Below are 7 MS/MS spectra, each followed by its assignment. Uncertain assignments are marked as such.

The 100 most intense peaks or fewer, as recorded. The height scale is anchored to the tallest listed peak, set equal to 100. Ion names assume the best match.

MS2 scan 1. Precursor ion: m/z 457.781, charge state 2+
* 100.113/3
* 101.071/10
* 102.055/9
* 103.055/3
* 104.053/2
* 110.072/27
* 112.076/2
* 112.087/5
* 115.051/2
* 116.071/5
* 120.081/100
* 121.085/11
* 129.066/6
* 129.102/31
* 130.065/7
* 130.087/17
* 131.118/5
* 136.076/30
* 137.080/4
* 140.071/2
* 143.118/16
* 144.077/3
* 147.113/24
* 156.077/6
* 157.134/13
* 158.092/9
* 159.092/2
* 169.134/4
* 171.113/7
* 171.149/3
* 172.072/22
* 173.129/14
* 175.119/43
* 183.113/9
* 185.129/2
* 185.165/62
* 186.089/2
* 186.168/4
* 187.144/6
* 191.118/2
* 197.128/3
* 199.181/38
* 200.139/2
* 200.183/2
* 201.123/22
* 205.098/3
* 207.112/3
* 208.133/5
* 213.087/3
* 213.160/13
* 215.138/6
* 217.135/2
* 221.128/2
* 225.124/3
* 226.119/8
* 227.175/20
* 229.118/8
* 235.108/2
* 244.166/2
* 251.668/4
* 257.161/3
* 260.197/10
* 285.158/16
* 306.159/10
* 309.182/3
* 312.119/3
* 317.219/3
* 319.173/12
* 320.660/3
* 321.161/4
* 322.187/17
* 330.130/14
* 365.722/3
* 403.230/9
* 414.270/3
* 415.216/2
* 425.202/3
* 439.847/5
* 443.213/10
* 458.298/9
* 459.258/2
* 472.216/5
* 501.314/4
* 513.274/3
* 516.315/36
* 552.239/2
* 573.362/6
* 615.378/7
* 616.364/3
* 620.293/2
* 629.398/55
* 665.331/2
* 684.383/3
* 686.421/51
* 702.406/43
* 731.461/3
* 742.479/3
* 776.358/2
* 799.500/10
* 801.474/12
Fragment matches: 175.119: y1 | 403.230: y3 | 516.315: y4 | 629.398: y5 | 742.479: y6 | 799.500: y7 | 172.072: b2 | 285.158: b3 | 158.092: y1-NH3 | 144.077: a2 | 257.161: a3 | 102.055: Imm-E | 112.087: Imm-R-NH3
Candidate sequences:
  NGILIVER via the M+1 peak	fair, 70%
  NGIILDLR via the M+1 peak	speculative, 20%
  LVEEALLK	speculative, 5%
More than one sequence is compatible with the scan.

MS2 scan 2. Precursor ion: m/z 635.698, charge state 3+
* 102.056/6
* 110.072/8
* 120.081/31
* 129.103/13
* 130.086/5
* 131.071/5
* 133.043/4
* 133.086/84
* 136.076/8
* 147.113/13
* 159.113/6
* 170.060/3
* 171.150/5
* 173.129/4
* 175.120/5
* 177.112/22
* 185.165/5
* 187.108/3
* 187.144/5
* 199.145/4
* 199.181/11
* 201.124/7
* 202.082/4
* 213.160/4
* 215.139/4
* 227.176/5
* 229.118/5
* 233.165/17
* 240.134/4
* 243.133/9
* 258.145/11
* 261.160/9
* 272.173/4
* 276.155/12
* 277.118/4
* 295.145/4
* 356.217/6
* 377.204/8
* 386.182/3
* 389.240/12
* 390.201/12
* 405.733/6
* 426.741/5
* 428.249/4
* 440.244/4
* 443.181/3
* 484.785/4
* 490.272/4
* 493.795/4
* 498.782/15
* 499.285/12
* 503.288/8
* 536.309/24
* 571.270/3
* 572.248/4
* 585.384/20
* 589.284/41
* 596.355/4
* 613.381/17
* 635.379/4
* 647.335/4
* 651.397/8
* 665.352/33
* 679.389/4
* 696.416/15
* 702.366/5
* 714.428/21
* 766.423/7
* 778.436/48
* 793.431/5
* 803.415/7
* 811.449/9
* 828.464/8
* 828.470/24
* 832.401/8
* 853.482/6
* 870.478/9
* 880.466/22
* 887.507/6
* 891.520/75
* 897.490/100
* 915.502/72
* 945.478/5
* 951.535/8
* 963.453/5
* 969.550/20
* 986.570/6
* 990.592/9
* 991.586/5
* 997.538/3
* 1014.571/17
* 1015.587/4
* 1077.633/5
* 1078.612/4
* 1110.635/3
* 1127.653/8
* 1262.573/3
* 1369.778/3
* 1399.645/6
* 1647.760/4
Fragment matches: 147.113: y1 | 276.155: y2 | 389.240: y3 | 536.309: y4 | 665.352: y5 | 778.436: y6 | 891.520: y7 | 990.592: y8 | 613.381: b5 | 714.428: b6 | 828.470: b7 | 915.502: b8 | 1014.571: b9 | 1127.653: b10 | 1369.778: b12 | 129.103: y1-H2O | 130.086: y1-NH3 | 258.145: y2-H2O | 647.335: y5-H2O | 596.355: b5-NH3 | 696.416: b6-H2O | 811.449: b7-NH3 | 405.733: b7-H2O²⁺ | 897.490: b8-H2O | 997.538: b9-NH3 | 498.782: b9-H2O²⁺ | 1110.635: b10-NH3 | 585.384: a5 | 887.507: a8 | 986.570: a9 | 159.113: int(SV-CO) | 173.129: int(SL-CO) | 185.165: int(VL-CO) | 187.108: int(SV) | 187.144: int(LT-CO) | 199.181: int(LI-CO) | 201.124: int(SL) | 202.082: int(NS) | 213.160: int(VL) | 215.139: int(LT) | 227.176: int(LI) | 233.165: int(FL-CO) | 243.133: int(IE) | 261.160: int(FL) | 277.118: int(EF) | 356.217: int(LIE) | 390.201: int(IEF) | 503.288: int(LIEF) | 102.056: Imm-E | 120.081: Imm-F | 499.285: b9-H2O²⁺ M+1
Candidate sequences:
  RAK[+57.0215]SLTNSVLIEFLEK	fair, 65%
  [+57.0215]-RAKSLTNSVLIEFLEK	speculative, 10%
  something unlisted	speculative, 25%
Too few site-determining ions to place the modification firmly.

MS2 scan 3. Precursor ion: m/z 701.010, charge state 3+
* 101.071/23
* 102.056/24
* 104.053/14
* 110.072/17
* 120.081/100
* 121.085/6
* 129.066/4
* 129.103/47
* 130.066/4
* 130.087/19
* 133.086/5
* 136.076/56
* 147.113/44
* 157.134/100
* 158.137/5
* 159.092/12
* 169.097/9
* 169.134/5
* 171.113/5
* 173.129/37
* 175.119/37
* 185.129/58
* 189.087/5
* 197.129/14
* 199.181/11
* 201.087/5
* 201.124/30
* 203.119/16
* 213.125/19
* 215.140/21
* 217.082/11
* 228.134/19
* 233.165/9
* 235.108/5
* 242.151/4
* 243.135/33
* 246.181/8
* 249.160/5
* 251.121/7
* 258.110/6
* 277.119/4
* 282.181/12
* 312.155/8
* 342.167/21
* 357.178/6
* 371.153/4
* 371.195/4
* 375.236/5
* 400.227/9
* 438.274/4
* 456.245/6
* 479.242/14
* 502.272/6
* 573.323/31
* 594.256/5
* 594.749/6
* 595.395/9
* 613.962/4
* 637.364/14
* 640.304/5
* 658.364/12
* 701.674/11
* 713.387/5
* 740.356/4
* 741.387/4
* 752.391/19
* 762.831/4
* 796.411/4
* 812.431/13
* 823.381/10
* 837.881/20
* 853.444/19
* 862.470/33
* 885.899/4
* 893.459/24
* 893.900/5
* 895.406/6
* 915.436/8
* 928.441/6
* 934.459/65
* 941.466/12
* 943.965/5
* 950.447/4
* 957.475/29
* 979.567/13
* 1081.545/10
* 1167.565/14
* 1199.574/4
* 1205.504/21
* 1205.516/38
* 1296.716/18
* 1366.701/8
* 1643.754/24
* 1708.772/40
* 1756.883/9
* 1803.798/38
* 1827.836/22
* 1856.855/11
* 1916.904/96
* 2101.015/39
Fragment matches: 147.113: y1 | 246.181: y2 | 197.129: y3²⁺ | 741.387: y6 | 371.195: y6²⁺ | 812.431: y7 | 941.466: y8 | 1167.565: y10 | 837.881: y14²⁺ | 1803.798: y15 | 1916.904: y16 | 185.129: b2 | 934.459: b8 | 1708.772: b15 | 129.103: y1-H2O | 130.087: y1-NH3 | 375.236: y3-H2O | 893.900: y15-NH3²⁺ | 950.447: y16-NH3²⁺ | 157.134: a2 | 2101.015: precursor | 201.087: int(EA) | 215.140: int(LE-CO) | 235.108: int(AY) | 242.151: int(LQ) | 243.135: int(LE) | 101.071: Imm-Q | 102.056: Imm-E | 120.081: Imm-F | 136.076: Imm-Y | 121.085: Imm-F M+1 | 158.137: a2 M+1
Candidate sequences:
  AILELQLDPEEAYQGFVK and a calcium ion in place of two protons (+37.947 Da), position not fixed by the fragments	good, 90%
Source protein: Elongation factor 2 (Tb10.70.2650, Q38BE4)

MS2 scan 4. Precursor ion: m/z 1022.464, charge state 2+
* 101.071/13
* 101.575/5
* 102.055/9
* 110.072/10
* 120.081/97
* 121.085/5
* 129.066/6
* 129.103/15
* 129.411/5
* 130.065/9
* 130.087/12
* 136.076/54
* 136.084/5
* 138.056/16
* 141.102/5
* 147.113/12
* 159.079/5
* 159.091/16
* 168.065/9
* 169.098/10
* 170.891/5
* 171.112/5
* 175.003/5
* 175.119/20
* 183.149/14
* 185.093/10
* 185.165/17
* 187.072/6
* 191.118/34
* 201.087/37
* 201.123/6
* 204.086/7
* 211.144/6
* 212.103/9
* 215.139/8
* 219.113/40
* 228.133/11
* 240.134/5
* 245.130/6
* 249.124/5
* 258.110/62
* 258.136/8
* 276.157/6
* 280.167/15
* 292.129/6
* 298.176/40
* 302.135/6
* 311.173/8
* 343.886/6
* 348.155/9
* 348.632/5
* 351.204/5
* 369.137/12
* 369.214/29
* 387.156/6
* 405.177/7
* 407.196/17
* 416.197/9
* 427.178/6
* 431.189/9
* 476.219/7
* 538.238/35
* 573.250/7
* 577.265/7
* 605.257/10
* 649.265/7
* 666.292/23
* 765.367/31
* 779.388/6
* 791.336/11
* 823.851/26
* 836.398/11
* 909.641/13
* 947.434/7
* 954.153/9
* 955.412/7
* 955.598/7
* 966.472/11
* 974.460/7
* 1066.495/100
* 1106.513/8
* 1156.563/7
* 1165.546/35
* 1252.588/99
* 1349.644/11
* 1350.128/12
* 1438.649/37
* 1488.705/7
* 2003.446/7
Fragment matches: 147.113: y1 | 276.157: y2 | 407.196: y3 | 538.238: y4 | 666.292: y5 | 765.367: y6 | 836.398: y7 | 1066.495: y9 | 1165.546: y10 | 1252.588: y11 | 1438.649: y12 | 219.113: b2 | 348.155: b3 | 405.177: b4 | 476.219: b5 | 605.257: b6 | 791.336: b7 | 129.103: y1-H2O | 130.087: y1-NH3 | 649.265: y5-NH3 | 947.434: y8-H2O | 191.118: a2 | 577.265: a6 | 129.066: int(GA) | 171.112: int(AV) | 187.072: int(EG) | 201.087: int(AE) | 201.123: int(VT) | 228.133: int(VQ) | 258.110: int(AEG) | 302.135: int(TEA) | 101.071: Imm-Q | 102.055: Imm-E | 120.081: Imm-F | 159.091: Imm-W | 121.085: Imm-F M+1
Candidate sequences:
  FAEGAEWSVTEAVQMMEK via the M+1 peak	firm, 99%
Cleavages seen: 15 of 17; Source protein: Eukaryotic translation initiation factor 3 subunit L (Tb10.70.2570, Q38BD7)

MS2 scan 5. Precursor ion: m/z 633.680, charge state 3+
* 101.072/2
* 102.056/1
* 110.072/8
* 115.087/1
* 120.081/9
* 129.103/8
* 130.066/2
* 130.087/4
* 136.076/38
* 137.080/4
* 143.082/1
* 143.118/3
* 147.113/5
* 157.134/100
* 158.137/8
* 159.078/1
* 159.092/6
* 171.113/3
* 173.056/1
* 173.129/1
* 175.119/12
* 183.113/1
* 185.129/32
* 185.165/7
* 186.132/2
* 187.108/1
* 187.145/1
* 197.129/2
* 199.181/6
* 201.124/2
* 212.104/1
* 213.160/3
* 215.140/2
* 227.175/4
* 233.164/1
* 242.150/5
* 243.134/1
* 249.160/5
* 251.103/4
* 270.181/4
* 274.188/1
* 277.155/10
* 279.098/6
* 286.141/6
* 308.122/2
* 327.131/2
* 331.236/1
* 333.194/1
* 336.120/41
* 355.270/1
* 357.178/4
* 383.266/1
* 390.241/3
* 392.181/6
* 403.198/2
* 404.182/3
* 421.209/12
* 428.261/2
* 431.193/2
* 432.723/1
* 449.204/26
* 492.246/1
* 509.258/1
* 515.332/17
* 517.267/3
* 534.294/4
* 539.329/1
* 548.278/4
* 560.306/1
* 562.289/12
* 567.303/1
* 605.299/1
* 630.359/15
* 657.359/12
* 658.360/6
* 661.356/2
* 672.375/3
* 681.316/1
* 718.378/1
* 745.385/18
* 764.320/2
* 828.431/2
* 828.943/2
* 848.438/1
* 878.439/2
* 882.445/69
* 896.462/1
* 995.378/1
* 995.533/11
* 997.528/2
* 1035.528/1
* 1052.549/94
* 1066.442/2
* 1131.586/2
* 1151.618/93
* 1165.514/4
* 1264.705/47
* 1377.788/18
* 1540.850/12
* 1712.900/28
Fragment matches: 175.119: y1 | 274.188: y2 | 515.332: y4 | 630.359: y5 | 745.385: y6 | 882.445: y7 | 995.533: y8 | 1052.549: y9 | 1151.618: y10 | 1264.705: y11 | 1377.788: y12 | 1540.850: y13 | 1712.900: y15 | 185.129: b2 | 242.150: b3 | 357.178: b4 | 432.723: y7-H2O²⁺ | 1035.528: y9-NH3 | 567.303: y10-H2O²⁺ | 848.438: y15-NH3²⁺ | 157.134: a2 | 143.118: int(LG-CO) | 171.113: int(LG) | 173.056: int(GD) | 185.165: int(IV-CO) | 199.181: int(LI-CO) | 213.160: int(IV) | 227.175: int(LI) | 249.160: int(YL-CO) | 251.103: int(DY-CO) | 270.181: int(IVG) | 277.155: int(YL) | 279.098: int(DY) | 286.141: int(LGD) | 336.120: int(GDY) | 383.266: int(LIVG) | 390.241: int(YLI) | 392.181: int(DYL) | 449.204: int(LGDY) | 101.072: Imm-Q | 110.072: Imm-H | 136.076: Imm-Y | 137.080: Imm-Y M+1 | 158.137: a2 M+1 | 186.132: b2 M+1
Candidate sequences:
  ALGDYLIVGIHDDQLVR via the M+2 peak	firm, 99%
Cleavages seen: 14 of 16; Source protein: Ethanolamine-phosphate cytidylyltransferase (Tb11.01.5730, Q382C3)

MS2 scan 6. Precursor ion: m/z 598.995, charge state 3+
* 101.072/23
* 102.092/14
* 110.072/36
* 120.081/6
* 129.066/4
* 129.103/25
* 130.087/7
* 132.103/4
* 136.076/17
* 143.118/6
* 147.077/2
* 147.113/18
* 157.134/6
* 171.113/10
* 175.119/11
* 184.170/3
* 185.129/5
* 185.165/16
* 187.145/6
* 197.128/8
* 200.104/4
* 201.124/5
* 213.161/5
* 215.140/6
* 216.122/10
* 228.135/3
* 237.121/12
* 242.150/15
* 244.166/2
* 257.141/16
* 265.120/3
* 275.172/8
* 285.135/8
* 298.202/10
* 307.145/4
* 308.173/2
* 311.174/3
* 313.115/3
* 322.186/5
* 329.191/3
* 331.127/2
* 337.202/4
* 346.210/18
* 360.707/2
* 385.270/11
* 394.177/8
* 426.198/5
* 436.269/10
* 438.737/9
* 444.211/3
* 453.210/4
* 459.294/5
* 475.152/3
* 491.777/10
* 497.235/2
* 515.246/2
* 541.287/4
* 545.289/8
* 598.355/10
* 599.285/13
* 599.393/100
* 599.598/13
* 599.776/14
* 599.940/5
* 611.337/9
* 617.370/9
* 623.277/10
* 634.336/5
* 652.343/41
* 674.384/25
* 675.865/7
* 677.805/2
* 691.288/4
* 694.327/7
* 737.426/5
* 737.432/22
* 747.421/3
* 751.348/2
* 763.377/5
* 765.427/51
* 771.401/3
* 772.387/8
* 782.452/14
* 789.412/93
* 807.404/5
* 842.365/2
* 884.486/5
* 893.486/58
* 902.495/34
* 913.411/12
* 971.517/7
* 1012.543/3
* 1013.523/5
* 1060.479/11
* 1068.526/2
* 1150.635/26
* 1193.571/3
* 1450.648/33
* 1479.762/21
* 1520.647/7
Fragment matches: 147.113: y1 | 275.172: y2 | 346.210: y3 | 459.294: y4 | 617.370: y6 | 674.384: y7 | 789.412: y8 | 902.495: y9 | 337.202: b3 | 436.269: b4 | 652.343: b6 | 765.427: b7 | 893.486: b8 | 129.103: y1-H2O | 130.087: y1-NH3 | 771.401: y8-H2O | 772.387: y8-NH3 | 884.486: y9-H2O | 1012.543: y10-H2O | 1013.523: y10-NH3 | 634.336: b6-H2O | 747.421: b7-H2O | 438.737: b8-NH3²⁺ | 737.432: a7 | 157.134: int(IA-CO) | 185.129: int(IA) | 187.145: int(TI-CO) | 197.128: int(TI-H2O) | 200.104: int(AQ) | 215.140: int(TI) | 242.150: int(IQ) | 308.173: int(AHV) | 331.127: int(N[+0.9840]GGT) | 453.210: int(HVSE) | 101.072: Imm-Q | 110.072: Imm-H
Candidate sequences:
  KAHVSEIQIN[+0.9840]GGTIAQK	good, 90%
Cleavages seen: 12 of 16

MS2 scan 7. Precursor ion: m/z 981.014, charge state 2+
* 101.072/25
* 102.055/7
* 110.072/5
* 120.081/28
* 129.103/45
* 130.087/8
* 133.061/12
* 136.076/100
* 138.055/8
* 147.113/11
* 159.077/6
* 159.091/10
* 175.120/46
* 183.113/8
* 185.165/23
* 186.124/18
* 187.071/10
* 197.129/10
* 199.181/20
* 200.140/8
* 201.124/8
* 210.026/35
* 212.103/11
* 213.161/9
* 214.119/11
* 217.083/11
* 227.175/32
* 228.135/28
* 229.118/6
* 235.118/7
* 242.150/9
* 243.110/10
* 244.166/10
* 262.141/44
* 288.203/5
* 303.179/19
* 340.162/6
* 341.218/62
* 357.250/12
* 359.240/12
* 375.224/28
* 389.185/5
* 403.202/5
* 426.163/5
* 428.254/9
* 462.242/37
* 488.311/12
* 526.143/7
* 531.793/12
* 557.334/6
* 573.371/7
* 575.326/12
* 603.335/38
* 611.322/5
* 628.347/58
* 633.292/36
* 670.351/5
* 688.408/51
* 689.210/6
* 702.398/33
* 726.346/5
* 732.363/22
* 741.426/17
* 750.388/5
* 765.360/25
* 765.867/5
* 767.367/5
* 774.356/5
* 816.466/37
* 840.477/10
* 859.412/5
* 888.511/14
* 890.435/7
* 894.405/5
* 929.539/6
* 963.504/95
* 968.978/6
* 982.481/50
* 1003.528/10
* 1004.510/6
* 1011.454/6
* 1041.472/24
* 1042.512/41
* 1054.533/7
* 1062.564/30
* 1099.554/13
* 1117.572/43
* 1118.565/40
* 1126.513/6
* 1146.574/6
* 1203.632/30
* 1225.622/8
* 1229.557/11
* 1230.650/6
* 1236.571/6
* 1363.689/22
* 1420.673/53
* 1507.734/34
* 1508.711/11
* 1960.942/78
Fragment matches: 175.120: y1 | 288.203: y2 | 359.240: y3 | 573.371: y5 | 929.539: y8 | 227.175: b2 | 341.218: b3 | 199.181: a2 | 101.072: Imm-Q | 102.055: Imm-E
Candidate sequences:
  ILNLSGC[+57.0215]GSELQDLTALR via the M+1 peak	good, 90%
Cleavages seen: 7 of 17

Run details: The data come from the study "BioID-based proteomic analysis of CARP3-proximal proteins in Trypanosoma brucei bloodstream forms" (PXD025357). Source species: Trypanosoma brucei. BioID streptavidin enrichment; short SDS-PAGE single band, reduction, alkylation, in-gel trypsin digest; nanoLC C18 108 min gradient on Q Exactive, positive mode, top-12 data-dependent HCD. enzyme=trypsin. Acquisition was done on Q Exactive. The peak lists were processed by MaxQuant, which moves fragments of known charge to their 1+ m/z.